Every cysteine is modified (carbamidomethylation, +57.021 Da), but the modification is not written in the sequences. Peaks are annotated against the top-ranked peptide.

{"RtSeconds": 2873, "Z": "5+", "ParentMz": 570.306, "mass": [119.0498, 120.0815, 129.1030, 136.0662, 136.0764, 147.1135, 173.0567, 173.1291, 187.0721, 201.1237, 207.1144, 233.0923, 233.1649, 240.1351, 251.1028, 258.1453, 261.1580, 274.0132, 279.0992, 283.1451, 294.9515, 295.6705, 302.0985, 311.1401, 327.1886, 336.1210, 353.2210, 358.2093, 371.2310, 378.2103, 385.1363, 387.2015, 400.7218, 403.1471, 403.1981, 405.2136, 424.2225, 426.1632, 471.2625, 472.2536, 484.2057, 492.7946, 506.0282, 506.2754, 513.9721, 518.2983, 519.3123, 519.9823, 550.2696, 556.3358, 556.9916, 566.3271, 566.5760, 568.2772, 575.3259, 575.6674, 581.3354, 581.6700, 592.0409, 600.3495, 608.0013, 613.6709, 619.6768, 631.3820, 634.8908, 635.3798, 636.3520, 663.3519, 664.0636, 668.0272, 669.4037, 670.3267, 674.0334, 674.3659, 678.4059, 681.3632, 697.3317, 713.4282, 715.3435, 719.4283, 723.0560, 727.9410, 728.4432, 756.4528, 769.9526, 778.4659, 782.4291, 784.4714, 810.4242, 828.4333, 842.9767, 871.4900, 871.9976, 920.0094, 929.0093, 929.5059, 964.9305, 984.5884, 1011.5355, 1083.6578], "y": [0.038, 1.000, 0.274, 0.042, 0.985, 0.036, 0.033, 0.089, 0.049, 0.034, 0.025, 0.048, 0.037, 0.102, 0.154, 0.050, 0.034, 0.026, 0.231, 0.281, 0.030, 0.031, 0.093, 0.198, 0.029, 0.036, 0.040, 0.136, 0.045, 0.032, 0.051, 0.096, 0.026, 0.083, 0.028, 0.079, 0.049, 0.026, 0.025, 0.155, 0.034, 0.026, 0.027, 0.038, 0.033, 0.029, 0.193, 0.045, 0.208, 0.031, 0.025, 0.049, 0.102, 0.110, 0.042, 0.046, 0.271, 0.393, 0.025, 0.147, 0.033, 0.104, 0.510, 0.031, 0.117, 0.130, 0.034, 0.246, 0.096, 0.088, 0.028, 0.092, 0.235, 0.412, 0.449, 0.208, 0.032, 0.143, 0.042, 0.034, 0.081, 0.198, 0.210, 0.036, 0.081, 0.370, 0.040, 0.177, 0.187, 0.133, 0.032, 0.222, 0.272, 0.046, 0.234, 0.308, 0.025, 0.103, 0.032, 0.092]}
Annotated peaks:
  120.0815 Imm-F
  129.1030 y(1)-H2O
  136.0764 Imm-Y
  147.1135 y(1)
  173.0567 int(DG)
  173.1291 int(TV-CO)
  187.0721 int(GE)
  201.1237 int(TV)
  240.1351 b(2)-H2O
  251.1028 int(YD-CO)
  258.1453 b(2)
  261.1580 y(2)
  279.0992 int(YD)
  283.1451 int(YF-CO)
  302.0985 int(DGE)
  311.1401 int(YF)
  336.1210 int(YDG)
  358.2093 y(3)
  371.2310 int(VSLA)
  403.1471 int(DGET)
  403.1981 b(3)-H2O
  424.2225 int(YFL)
  472.2536 y(4)
  492.7946 y(9)++
  519.3123 y(15)+++
  550.2696 b(4)-H2O
  568.2772 b(4)
  581.3354 y(17)+++
  581.6700 y(17)+++ isotope
  600.3495 y(5)
  619.6768 y(18)+++
  634.8908 y(12)++
  663.3519 b(5)-H2O
  669.4037 y(13)-H2O++
  674.0334 y(19)+++
  674.3659 y(19)+++ isotope
  678.4059 y(13)++
  681.3632 b(5)
  713.4282 y(6)
  719.4283 y(14)-NH3++
  723.0560 y(20)+++
  727.9410 y(14)++
  728.4432 y(14)++ isotope
  769.9526 y(15)-NH3++
  778.4659 y(15)++
  784.4714 y(7)
  810.4242 b(6)-H2O
  828.4333 b(6)
  871.4900 y(17)++
  871.9976 y(17)++ isotope
  920.0094 y(18)-H2O++
  929.0093 y(18)++
  929.5059 y(18)++ isotope
  984.5884 y(9)
  1083.6578 y(10)
Candidates:
1. EKYFLFYDGETVSGKVSLALKNPNK [very high, 99%]
Elemental formula: C132H203N31O39
Calculated monoisotopic mass: 2846.4854 Da
Bonds covered: 19 of 24
Organism: Homo sapiens
Observed mass: 2846.494 Da
Residues whose order the peaks leave open: E1-K2, Y3-F4, G9-E10, G14-K15, S17-L18

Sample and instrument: Sample from Homo sapiens. Enzyme used for proteolysis: trypsin. The method of fragmentation was HCD.